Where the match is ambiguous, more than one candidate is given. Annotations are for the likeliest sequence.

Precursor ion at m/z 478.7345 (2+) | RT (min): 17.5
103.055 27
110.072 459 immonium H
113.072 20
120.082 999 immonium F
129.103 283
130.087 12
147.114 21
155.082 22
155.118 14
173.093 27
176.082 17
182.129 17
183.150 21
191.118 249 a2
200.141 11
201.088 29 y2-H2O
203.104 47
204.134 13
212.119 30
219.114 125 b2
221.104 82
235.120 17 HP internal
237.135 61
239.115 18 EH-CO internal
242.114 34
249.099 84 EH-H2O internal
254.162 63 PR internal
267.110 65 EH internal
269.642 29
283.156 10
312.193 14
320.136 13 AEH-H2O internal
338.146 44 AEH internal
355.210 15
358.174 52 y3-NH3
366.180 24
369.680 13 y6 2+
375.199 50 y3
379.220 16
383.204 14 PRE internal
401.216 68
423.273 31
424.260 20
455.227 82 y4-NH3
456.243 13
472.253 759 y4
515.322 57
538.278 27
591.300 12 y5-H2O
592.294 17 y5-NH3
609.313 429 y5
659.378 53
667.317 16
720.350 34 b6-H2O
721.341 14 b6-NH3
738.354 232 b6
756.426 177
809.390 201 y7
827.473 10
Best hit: FAEHPREA
ID confidence: almost certain, 99%
Molecular formula: C42H61N13O13
Calculated mass: 955.4512 Da
Precursor error: +3.4 ppm
Share of listed intensity explained: 75%
Bond coverage: 6 of 7
Precursor neutral mass: 955.454 Da
Residues the ladder does not order: E7-A8

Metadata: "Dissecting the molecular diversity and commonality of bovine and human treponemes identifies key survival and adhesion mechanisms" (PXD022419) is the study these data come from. Sample details: material: cell pellet. The proteins had been digested by trypsin. Acquisition instrument: Q Exactive.